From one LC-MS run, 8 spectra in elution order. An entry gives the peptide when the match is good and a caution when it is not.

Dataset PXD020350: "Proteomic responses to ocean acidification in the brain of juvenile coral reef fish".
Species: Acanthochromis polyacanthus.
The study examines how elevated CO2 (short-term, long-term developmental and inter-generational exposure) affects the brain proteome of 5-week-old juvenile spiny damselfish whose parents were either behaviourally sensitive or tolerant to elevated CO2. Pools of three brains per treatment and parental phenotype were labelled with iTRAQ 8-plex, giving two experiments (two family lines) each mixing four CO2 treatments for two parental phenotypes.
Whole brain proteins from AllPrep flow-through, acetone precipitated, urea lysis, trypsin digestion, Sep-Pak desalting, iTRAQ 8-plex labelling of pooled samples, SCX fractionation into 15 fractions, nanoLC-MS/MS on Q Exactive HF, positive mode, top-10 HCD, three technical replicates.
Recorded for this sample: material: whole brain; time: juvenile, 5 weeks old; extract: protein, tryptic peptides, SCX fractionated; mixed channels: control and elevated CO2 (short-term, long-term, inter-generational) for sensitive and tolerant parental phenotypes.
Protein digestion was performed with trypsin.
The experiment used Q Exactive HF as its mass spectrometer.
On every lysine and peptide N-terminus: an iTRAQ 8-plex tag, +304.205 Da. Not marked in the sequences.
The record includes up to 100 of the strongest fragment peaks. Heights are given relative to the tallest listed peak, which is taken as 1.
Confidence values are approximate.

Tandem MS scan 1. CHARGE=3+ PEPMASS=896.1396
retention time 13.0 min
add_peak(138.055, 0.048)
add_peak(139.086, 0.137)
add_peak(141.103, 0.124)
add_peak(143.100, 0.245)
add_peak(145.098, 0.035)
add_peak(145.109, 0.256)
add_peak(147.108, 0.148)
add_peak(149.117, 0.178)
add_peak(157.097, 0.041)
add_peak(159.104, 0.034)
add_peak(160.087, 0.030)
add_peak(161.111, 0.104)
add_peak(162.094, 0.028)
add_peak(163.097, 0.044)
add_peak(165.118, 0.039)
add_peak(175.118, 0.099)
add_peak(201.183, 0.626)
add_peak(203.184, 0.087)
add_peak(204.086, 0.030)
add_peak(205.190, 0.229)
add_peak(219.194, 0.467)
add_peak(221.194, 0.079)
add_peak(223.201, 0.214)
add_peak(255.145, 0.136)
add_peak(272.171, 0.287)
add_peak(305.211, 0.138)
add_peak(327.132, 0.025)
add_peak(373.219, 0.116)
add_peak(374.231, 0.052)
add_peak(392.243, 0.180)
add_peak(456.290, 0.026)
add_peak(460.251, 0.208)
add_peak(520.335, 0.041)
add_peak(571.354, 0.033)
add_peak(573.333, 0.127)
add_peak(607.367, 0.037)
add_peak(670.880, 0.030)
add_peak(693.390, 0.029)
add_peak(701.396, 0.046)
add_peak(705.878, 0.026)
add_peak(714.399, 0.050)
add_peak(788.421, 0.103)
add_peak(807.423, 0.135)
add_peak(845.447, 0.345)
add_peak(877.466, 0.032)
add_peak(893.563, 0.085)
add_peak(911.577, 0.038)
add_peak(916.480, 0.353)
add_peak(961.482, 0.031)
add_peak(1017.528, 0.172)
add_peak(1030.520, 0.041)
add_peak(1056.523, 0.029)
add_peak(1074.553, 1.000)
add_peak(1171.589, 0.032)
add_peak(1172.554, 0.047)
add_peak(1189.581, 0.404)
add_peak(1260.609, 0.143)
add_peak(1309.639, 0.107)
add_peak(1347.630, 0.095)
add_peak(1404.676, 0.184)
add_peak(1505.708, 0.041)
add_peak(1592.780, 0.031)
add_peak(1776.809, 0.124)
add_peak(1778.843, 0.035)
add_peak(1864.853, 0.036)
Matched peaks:
175.118  y1
272.171  y2
373.219  y3
460.251  y4
573.333  y5
701.396  y6
788.421  y7
845.447  y8
916.480  y9
1017.528  y10
1074.553  y11
392.243  b1
911.577  b3
456.290  b3²⁺
670.880  b8²⁺
714.399  b9²⁺
255.145  y2-NH3
893.563  b3-H2O
705.878  b9-NH3²⁺
877.466  b13-NH3²⁺
520.335  internal-KS
305.211  tag ion
ID: SKSPSSTGSANGTAGSQLSTPR
Confidence: 0.99
Next best: none
Formula: C96[13C]14H188N34[15N]2O41
Bonds covered: 15 of 21

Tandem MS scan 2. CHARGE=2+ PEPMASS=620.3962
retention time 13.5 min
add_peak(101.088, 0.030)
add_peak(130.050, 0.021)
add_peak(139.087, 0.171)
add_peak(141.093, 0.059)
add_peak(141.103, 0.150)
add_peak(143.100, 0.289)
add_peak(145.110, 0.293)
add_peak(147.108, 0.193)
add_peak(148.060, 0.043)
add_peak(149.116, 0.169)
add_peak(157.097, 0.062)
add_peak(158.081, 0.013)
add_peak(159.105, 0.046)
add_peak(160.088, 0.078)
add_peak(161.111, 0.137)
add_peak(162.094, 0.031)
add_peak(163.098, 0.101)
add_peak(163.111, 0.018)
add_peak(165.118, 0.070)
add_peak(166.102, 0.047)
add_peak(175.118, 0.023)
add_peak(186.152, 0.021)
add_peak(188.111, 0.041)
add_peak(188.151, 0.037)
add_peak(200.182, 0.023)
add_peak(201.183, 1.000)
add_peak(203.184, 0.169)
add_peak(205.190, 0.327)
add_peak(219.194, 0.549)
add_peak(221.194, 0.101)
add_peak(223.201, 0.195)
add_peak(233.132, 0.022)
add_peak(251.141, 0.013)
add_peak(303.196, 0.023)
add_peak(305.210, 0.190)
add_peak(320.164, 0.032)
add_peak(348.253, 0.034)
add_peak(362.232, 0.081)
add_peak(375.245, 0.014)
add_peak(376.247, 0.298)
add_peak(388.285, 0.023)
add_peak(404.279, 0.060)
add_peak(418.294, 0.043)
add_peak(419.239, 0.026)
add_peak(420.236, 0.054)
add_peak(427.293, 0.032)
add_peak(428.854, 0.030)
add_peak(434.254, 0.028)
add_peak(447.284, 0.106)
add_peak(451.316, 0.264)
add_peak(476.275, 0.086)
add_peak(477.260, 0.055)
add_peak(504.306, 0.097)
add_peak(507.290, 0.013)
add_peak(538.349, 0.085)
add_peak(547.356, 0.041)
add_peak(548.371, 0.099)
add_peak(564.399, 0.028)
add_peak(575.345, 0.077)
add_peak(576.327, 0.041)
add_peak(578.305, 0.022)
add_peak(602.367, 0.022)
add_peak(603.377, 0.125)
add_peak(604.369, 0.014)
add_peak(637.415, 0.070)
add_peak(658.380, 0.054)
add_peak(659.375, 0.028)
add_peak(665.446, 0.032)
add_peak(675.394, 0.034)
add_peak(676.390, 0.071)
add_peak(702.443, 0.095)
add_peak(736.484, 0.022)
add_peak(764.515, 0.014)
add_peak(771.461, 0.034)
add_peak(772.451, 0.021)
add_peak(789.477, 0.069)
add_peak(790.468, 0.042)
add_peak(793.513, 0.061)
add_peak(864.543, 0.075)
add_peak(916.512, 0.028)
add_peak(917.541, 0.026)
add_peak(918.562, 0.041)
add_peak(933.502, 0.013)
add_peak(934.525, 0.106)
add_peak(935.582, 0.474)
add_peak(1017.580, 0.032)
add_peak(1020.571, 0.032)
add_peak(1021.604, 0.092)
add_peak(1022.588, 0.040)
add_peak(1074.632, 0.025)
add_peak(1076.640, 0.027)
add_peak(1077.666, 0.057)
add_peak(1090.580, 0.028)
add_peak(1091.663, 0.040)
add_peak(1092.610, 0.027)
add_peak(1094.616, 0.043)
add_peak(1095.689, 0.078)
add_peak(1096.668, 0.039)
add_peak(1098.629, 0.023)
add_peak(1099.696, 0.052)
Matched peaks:
451.316  y1
538.349  y2
637.415  y3
736.484  y4
793.513  y5
864.543  y6
376.247  b1
447.284  b2
504.306  b3
603.377  b4
702.443  b5
789.477  b6
771.461  b6-H2O
348.253  a1
305.210  tag ion
ID: AAGVVSK
Confidence: 0.99
Next best: none
Formula: C41[13C]14H98N14[15N]2O15
Bonds covered: 6 of 6
Taxon: Acanthochromis polyacanthus

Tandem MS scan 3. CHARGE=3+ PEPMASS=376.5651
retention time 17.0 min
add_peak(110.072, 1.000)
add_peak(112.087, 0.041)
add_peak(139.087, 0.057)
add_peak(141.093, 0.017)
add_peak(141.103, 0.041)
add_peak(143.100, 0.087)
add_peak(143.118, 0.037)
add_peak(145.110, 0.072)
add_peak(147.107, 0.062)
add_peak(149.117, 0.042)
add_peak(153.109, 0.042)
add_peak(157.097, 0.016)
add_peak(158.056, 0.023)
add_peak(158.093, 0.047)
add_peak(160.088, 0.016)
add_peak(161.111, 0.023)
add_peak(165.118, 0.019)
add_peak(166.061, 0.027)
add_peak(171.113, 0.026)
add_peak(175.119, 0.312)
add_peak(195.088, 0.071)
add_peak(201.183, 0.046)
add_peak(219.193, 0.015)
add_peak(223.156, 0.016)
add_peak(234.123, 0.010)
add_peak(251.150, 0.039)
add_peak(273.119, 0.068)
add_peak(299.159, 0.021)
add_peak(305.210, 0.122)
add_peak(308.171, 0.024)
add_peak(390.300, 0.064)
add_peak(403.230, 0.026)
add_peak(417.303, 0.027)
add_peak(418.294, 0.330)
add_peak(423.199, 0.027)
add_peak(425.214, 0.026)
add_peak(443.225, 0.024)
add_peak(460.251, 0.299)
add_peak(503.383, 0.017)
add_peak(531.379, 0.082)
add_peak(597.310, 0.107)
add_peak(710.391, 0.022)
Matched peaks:
175.119  y1
403.230  y3
460.251  y4
597.310  y5
299.159  y5²⁺
710.391  y6
418.294  b1
531.379  b2
158.093  y1-NH3
273.119  y2-NH3
443.225  y4-NH3
390.300  a1
503.383  a2
143.118  internal-GL-CO
171.113  internal-GL
195.088  internal-HG
223.156  internal-LH-CO
251.150  internal-LH
308.171  internal-LHG
423.199  internal-HGLD
110.072  imm. H
112.087  imm. R-NH3
305.210  tag ion
ID: ILHGLDR
Confidence: 0.99
Next best: none
Formula: C43[13C]7H86N15[15N]O13
Bonds covered: 5 of 6

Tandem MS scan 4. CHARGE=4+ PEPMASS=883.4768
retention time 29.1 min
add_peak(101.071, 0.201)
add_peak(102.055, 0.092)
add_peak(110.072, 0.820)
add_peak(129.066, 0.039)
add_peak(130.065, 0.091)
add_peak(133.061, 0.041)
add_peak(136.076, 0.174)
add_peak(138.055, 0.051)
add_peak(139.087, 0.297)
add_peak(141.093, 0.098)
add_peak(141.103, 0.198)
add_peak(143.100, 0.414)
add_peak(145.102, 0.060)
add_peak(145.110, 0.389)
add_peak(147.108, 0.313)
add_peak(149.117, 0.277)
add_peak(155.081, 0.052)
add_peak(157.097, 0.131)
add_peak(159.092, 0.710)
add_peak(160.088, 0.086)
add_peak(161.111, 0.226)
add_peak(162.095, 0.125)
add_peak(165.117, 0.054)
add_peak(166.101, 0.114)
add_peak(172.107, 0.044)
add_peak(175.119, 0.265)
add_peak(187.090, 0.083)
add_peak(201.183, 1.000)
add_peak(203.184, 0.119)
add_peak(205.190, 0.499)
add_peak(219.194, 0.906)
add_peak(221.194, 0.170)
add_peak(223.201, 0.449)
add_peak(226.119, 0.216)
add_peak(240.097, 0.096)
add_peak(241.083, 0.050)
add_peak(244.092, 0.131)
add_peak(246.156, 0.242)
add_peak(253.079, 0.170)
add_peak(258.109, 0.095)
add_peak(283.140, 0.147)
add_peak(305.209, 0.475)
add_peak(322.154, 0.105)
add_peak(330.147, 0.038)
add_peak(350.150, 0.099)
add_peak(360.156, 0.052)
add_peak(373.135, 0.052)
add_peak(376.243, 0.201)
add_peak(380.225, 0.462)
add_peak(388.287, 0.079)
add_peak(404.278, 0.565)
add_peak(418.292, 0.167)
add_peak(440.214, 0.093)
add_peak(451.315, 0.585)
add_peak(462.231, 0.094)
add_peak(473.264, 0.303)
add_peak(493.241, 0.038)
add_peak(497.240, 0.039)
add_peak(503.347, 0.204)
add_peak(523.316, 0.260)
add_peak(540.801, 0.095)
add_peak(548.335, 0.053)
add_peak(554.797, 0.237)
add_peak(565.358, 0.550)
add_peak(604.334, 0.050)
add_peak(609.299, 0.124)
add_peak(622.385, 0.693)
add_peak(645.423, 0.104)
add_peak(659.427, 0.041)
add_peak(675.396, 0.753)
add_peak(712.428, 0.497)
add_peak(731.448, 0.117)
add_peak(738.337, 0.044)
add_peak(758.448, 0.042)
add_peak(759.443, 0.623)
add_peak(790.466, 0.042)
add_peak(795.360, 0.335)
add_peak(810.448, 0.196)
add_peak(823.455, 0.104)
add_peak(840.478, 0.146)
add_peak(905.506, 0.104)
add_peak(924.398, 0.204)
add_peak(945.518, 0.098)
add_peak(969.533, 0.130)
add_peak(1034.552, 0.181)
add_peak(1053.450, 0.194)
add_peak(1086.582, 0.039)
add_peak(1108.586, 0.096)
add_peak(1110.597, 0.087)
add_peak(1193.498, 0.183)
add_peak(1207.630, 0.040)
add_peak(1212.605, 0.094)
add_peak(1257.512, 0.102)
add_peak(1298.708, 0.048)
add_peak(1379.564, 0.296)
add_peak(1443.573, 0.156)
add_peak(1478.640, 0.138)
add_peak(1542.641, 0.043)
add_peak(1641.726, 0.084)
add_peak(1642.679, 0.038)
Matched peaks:
451.315  y1
565.358  y2
712.428  y3
840.478  y4
969.533  y5
1212.605  y7
404.278  b1
503.347  b2
675.396  b4
1034.552  b7
790.466  b9²⁺
905.506  b11²⁺
1110.597  b15²⁺
548.335  y2-NH3
823.455  y4-NH3
101.071  imm. Q
102.055  imm. E
305.209  tag ion
ID: VVGDPFDLKTEQGPQVDQEQFNK
Confidence: 0.99
Next best: none
Formula: C136[13C]21H248N39[15N]3O49
Bonds covered: 13 of 22
Taxon: Acanthochromis polyacanthus
Likely co-fragmented peptide: AFVHWYVGEGM[+15.9949]EEGEFSEAR, charge 3, m/z 884.07; its peaks: y1 175.119, y2 246.156, y4 462.231, b2 523.316, y5 609.299, b3 622.385, y6 738.337, b4 759.443, y7 795.360, y8 924.398, b5 945.518, b6 1108.586

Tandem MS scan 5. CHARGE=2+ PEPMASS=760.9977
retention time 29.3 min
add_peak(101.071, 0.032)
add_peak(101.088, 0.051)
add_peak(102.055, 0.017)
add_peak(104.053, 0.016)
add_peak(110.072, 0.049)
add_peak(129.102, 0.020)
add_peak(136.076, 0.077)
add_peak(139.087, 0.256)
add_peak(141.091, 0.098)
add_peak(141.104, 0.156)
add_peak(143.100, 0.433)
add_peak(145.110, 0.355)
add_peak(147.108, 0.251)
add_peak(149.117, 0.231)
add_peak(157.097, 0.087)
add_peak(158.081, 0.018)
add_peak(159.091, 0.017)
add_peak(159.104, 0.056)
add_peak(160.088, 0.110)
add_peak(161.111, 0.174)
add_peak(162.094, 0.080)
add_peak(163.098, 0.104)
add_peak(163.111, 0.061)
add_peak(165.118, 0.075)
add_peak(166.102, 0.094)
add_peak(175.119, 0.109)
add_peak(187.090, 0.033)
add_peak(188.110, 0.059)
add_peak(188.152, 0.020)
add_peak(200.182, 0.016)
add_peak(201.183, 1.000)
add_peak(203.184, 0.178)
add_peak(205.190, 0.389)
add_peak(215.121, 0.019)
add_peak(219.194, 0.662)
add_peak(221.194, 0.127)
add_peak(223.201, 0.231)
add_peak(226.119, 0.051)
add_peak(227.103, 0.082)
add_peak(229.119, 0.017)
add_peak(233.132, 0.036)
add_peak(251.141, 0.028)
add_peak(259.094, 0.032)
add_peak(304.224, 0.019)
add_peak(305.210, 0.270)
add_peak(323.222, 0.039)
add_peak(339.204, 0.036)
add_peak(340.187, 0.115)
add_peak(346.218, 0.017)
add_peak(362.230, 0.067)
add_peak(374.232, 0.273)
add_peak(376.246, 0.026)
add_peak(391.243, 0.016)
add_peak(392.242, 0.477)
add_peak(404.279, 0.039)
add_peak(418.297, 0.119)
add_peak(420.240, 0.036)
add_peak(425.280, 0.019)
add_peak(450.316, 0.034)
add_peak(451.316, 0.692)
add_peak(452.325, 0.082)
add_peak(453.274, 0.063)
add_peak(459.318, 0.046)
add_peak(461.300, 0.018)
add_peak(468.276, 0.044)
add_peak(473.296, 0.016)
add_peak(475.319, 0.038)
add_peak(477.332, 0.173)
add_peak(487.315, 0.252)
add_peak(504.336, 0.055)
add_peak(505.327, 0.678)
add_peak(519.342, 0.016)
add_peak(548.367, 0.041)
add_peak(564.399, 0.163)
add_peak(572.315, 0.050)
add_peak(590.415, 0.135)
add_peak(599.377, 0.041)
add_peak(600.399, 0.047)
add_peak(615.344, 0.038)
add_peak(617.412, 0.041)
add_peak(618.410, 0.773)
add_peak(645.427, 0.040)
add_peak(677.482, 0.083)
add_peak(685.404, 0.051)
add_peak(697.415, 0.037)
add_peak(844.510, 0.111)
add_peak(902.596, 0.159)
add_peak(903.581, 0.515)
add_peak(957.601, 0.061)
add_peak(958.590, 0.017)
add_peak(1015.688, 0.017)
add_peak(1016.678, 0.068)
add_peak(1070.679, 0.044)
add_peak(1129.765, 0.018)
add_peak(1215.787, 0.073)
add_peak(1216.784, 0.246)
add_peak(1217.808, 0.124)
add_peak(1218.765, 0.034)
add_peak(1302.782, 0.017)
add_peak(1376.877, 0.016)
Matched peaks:
451.316  y1
564.399  y2
677.482  y3
903.581  y5
519.342  b2
618.410  b3
844.510  b5
957.601  b6
1070.679  b7
600.399  b3-H2O
590.415  a3
340.187  internal-PEL
102.055  imm. E
305.210  tag ion
ID: TLVPELIK
Confidence: 0.65
Next best: something unlisted (0.35)

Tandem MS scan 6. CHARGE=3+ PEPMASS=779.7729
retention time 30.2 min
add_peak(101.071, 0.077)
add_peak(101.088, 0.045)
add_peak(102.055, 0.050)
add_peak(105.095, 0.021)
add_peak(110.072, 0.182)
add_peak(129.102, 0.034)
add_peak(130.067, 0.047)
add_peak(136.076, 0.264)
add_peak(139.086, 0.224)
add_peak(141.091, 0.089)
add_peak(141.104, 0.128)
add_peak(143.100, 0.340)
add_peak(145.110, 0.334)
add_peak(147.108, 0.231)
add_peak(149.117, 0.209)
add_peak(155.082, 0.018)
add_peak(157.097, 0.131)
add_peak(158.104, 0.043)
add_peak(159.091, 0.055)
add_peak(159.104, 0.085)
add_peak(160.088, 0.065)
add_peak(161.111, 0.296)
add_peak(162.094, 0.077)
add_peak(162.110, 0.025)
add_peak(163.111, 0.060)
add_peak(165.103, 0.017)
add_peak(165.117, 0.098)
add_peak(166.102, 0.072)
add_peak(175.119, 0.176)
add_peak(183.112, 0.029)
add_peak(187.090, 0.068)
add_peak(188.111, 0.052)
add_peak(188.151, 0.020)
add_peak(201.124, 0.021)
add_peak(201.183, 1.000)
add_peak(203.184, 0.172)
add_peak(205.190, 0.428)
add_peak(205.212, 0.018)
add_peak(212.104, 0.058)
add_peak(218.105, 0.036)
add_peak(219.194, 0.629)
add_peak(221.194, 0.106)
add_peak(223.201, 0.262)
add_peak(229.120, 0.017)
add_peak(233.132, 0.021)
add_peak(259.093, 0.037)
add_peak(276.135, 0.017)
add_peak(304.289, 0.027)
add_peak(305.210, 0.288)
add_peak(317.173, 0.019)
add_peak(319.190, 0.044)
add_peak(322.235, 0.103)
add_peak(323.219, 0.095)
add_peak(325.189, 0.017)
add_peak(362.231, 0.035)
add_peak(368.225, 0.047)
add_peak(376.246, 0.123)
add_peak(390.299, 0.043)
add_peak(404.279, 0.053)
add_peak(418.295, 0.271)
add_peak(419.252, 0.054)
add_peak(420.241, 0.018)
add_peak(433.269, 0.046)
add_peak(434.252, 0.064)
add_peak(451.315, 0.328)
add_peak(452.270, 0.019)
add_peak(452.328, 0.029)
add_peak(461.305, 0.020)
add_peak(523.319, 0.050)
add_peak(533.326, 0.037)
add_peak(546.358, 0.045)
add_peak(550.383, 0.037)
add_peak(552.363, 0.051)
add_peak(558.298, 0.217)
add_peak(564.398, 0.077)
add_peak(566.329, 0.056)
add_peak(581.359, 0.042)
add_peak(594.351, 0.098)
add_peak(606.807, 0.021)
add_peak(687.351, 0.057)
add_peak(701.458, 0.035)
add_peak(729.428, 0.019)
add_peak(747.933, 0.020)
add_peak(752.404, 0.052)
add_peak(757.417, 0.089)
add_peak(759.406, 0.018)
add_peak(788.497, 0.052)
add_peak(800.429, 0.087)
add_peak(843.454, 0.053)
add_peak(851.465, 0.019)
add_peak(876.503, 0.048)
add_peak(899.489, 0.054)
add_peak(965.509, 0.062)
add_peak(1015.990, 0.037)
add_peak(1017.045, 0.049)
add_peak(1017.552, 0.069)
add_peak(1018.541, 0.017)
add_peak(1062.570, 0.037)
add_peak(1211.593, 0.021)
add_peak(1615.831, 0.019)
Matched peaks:
175.119  y1
558.298  y6
687.351  y7
800.429  y8
899.489  y9
1062.570  y10
747.933  y11²⁺
418.295  b1
581.359  b2
843.454  b4
390.299  a1
102.055  imm. E
136.076  imm. Y
305.210  tag ion
ID: LYFDKYVLEPATGGR
Confidence: 0.90
Next best: none
Formula: C95[13C]14H169N25[15N]2O29
Bonds covered: 9 of 14
Taxon: Acanthochromis polyacanthus

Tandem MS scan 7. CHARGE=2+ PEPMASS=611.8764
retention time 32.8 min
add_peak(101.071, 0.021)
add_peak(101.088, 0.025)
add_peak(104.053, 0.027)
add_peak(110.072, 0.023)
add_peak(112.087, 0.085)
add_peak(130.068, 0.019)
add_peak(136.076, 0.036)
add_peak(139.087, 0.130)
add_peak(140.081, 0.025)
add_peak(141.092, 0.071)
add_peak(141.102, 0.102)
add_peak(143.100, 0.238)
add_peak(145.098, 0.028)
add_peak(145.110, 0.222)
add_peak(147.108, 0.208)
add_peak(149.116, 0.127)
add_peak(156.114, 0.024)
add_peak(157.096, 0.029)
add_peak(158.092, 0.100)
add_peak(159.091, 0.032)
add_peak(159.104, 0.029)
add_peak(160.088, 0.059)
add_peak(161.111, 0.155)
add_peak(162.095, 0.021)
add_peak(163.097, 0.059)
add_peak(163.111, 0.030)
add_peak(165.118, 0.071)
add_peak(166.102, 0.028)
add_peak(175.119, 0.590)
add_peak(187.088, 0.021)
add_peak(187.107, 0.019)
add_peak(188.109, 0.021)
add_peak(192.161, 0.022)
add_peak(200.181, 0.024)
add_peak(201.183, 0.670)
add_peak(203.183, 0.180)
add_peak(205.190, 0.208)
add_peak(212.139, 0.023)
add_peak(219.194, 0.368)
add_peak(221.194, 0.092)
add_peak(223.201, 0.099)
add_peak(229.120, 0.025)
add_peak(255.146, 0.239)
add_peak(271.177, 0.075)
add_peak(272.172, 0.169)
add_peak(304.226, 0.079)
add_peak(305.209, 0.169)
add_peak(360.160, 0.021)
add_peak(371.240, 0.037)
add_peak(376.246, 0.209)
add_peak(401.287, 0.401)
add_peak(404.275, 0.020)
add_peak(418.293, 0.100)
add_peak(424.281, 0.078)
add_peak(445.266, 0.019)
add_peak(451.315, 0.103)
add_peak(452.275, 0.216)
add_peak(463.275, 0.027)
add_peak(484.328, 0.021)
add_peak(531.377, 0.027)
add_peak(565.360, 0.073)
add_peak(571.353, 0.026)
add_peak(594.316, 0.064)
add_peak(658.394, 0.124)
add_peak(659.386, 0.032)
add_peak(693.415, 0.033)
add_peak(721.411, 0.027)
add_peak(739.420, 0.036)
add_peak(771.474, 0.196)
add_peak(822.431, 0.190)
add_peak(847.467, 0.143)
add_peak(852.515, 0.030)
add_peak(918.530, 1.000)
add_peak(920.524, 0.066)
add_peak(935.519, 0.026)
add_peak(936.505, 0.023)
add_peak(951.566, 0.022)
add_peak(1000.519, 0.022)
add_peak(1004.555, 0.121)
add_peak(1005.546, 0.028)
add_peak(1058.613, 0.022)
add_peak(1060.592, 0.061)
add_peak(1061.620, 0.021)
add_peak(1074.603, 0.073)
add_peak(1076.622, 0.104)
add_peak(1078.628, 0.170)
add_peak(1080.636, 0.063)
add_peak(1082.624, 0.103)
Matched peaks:
175.119  y1
272.172  y2
371.240  y3
484.328  y4
571.353  y5
658.394  y6
771.474  y7
452.275  b1
565.360  b2
739.420  b4
852.515  b5
951.566  b6
158.092  y1-NH3
255.146  y2-NH3
721.411  b4-H2O
424.281  a1
112.087  imm. R-NH3
ID: FLSSLVPR
Confidence: 0.99
Next best: none
Formula: C50[13C]7H95N14[15N]O14
Bonds covered: 7 of 7
Likely co-fragmented peptide: ASMLDLLR, charge 2, m/z 611.86; its peaks: y3 401.287, b5 822.431, y7 847.467, b6 935.519

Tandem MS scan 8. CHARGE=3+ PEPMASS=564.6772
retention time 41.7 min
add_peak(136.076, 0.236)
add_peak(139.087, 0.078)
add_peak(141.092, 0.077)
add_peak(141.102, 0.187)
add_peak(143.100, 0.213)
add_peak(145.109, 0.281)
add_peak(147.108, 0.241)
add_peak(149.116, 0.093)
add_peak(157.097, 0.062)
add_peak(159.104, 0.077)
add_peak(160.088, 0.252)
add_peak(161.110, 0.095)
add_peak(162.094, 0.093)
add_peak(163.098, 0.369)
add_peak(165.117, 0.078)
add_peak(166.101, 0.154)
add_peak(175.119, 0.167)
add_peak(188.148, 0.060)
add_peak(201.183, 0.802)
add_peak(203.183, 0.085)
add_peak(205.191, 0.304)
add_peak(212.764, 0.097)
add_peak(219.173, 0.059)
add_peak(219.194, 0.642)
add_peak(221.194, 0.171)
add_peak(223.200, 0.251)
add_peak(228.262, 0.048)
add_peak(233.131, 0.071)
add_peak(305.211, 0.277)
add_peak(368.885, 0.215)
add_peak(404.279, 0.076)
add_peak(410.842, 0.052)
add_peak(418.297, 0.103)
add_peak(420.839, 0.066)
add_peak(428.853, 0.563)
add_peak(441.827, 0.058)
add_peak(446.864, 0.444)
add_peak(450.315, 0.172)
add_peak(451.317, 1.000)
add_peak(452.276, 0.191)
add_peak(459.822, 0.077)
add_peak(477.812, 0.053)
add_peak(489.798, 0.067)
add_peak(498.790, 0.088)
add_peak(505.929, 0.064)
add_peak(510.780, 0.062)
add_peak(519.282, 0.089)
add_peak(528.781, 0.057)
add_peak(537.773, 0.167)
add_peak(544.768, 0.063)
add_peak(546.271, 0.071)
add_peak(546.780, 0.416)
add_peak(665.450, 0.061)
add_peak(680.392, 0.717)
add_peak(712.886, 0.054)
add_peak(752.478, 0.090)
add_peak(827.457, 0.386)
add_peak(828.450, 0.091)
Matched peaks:
451.317  y1
665.450  y3
752.478  y4
452.276  b1
680.392  b3
827.457  b4
305.211  tag ion
ID: FLDFISTIK
Confidence: 0.99
Next best: none
Formula: C67[13C]14H130N16[15N]2O20
Bonds covered: 6 of 8
Taxon: Acanthochromis polyacanthus